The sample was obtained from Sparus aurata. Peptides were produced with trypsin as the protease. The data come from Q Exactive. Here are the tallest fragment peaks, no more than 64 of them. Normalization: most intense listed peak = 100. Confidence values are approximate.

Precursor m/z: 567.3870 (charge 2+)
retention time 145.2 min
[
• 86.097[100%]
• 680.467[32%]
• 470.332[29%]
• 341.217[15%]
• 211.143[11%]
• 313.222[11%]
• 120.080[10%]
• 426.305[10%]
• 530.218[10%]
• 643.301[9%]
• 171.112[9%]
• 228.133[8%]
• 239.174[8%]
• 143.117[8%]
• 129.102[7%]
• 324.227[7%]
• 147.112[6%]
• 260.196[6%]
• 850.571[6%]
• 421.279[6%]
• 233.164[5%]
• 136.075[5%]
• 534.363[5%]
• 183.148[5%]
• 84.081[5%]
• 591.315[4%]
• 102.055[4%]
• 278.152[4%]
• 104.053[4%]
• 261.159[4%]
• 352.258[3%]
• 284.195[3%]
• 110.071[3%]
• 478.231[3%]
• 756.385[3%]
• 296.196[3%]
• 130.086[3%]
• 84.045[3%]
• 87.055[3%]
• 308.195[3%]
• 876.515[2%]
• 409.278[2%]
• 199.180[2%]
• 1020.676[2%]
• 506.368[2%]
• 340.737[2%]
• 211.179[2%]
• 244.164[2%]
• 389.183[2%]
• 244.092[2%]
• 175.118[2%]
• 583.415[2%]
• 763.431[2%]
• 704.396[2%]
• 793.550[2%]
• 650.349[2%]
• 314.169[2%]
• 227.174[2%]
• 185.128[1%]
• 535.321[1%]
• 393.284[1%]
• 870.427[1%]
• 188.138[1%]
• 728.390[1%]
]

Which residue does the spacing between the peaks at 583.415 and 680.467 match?
Spacing 97.052 -> proline (P), residue mass 97.053.

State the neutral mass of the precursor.
1132.759 Da = 2 × (m/z − 1.00728).

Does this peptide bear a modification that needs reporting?
No modifications to list.

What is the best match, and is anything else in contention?
LGLGIPLPLLK, high

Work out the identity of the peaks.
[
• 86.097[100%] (imm(L/I))
• 680.467[32%] (y6)
• 470.332[29%] (y4)
• 341.217[15%] (b4)
• 211.143[11%] (int IP)
• 313.222[11%] (a4)
• 120.080[10%] (none)
• 426.305[10%] (none)
• 530.218[10%] (none)
• 643.301[9%] (none)
• 171.112[9%] (b2)
• 228.133[8%] (int GLG)
• 239.174[8%] (none)
• 143.117[8%] (a2)
• 129.102[7%] (y1-H2O)
• 324.227[7%] (int IPL)
• 147.112[6%] (y1)
• 260.196[6%] (y2)
• 850.571[6%] (y8)
• 421.279[6%] (int IPLP)
• 233.164[5%] (none)
• 136.075[5%] (none)
• 534.363[5%] (int PLPLL)
• 183.148[5%] (int IP-CO)
• 84.081[5%] (imm(K-NH3))
• 591.315[4%] (none)
• 102.055[4%] (none)
• 278.152[4%] (none)
• 104.053[4%] (none)
• 261.159[4%] (none)
• 352.258[3%] (none)
• 284.195[3%] (b3)
• 110.071[3%] (none)
• 478.231[3%] (none)
• 756.385[3%] (none)
• 296.196[3%] (none)
• 130.086[3%] (y1-NH3)
• 84.045[3%] (none)
• 87.055[3%] (none)
• 308.195[3%] (int PLP)
• 876.515[2%] (none)
• 409.278[2%] (none)
• 199.180[2%] (int LL-CO)
• 1020.676[2%] (y10)
• 506.368[2%] (none)
• 340.737[2%] (y6^2)
• 211.179[2%] (none)
• 244.164[2%] (none)
• 389.183[2%] (none)
• 244.092[2%] (none)
• 175.118[2%] (none)
• 583.415[2%] (y5)
• 763.431[2%] (none)
• 704.396[2%] (none)
• 793.550[2%] (y7)
• 650.349[2%] (none)
• 314.169[2%] (none)
• 227.174[2%] (int LL)
• 185.128[1%] (none)
• 535.321[1%] (none)
• 393.284[1%] (none)
• 870.427[1%] (none)
• 188.138[1%] (none)
• 728.390[1%] (none)
]
Probably mixed in: REEDLLNELLAEMK [z=3] - 278.152 is y2, 478.231 is y4, 530.218 is b4, 591.315 is y5, 643.301 is b5, 704.396 is y6, 756.385 is b6, 870.427 is b7